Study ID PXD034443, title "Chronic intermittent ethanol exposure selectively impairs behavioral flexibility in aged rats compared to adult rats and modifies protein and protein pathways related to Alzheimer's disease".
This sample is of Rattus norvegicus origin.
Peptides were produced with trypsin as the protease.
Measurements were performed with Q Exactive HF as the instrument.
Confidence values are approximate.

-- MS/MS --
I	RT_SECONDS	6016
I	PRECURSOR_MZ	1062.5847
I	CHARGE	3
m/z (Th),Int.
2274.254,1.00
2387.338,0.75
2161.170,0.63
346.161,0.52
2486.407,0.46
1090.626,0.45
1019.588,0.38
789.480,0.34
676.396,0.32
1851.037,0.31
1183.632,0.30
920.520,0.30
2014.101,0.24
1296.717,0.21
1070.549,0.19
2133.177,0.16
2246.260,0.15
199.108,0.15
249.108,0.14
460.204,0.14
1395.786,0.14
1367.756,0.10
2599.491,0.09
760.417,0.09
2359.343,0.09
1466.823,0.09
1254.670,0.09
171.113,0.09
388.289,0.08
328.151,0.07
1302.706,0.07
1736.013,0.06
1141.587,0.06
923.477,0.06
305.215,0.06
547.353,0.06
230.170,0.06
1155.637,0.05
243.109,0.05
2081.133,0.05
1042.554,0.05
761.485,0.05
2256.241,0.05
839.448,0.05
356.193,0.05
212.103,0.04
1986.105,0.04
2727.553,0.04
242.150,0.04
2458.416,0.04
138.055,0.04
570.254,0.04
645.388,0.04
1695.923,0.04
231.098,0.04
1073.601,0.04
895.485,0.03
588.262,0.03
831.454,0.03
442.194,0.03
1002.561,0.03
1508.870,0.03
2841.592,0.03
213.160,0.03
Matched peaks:
231.10 y_2-H2O
249.11 y_2
305.22 intact tag
328.15 y_3-H2O
346.16 y_3
356.19 int IQN
442.19 y_4-H2O
460.20 y_4
547.35 b_2
570.25 y_5-H2O
588.26 y_5
645.39 int PDK[TMTpro]
676.40 b_3
760.42 int PDK[TMTpro]D
761.49 a_4
789.48 b_4
895.49 y_8-H2O
920.52 b_5
923.48 int PDK[TMTpro]DY
1002.56 b_6-NH3
1019.59 b_6
1070.55 int PDK[TMTpro]DYF
1073.60 b_7-NH3
1090.63 b_7
1155.64 y_10-H2O
1302.71 b_9
2256.24 b_14-NH3
Call: [TMTpro]-KNEIMVAPDK[TMTpro]DYFLIVIQNPTE
Match probability: 0.98
Modifications: a TMTpro tag on the N-terminus and a TMTpro tag on K10
Theoretical neutral mass: 3184.7339 Da
Error: -0.5 ppm
Share of listed intensity explained: 39%
Bonds covered: 11 of 21